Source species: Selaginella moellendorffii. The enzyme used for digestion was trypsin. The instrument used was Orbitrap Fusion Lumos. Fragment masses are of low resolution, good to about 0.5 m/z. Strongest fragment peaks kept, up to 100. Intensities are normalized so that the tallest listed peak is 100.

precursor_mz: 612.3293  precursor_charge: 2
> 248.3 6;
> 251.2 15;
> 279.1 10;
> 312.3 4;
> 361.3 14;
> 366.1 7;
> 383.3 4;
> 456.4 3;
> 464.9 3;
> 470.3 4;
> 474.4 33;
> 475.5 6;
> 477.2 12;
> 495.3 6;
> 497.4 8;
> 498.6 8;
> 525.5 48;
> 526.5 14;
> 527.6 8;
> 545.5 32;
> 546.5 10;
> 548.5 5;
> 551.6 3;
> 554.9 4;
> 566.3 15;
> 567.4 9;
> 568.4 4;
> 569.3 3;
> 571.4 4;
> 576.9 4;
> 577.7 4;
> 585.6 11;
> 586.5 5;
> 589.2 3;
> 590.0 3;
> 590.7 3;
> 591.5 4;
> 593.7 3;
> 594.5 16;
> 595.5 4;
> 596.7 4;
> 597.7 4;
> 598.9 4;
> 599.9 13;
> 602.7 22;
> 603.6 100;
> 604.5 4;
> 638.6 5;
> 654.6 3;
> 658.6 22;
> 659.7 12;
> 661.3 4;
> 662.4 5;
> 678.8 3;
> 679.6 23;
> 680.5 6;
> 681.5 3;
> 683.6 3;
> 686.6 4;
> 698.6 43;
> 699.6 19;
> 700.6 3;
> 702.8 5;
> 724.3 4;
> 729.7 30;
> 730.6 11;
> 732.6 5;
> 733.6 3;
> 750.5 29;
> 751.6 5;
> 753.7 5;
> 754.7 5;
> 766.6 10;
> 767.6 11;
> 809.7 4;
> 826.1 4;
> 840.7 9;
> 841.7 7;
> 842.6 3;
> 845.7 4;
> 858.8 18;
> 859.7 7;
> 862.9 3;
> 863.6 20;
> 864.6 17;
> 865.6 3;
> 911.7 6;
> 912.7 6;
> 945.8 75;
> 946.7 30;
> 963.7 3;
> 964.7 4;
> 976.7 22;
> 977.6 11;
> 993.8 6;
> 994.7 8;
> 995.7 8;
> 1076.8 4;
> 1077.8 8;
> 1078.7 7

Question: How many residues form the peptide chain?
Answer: It has 11 residues.

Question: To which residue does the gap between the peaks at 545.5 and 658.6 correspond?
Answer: Delta = 113.1; match: leucine or isoleucine (L/I) (residue mass 113.1).

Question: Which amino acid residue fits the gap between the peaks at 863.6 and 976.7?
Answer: Observed 113.1, residue mass 113.1, matched to leucine or isoleucine (L/I).

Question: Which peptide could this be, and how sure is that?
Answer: DYSEALALITK
Chance of being right: 99%
Runners-up: none close

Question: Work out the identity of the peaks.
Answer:
  248.3 y2 +TK
  361.3 y3 +I
  474.4 y4 +L
  545.5 y5 +A
  658.6 y6 +L
  729.7 y7 +A
  858.8 y8 +E
  945.8 y9 +S
  279.1 b2 +DY
  495.3 b4 +SE
  566.3 b5 +A
  679.6 b6 +L
  750.5 b7 +A
  863.6 b8 +L
  976.7 b9 +I
  1077.8 b10 +T
  456.4 y4-H2O
  840.7 y8-H2O
  251.2 a2
  603.6 p-H2O(2+)
  475.5 y4+i
  546.5 y5+i
  659.7 y6+i
  680.5 b6+i
  730.6 y7+i
  751.6 b7+i
  859.7 y8+i
  946.7 y9+i
  977.6 b9+i
  1078.7 b10+i

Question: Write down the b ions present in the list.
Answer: b2, b4, b5, b6, b7, b8, b9 and b10.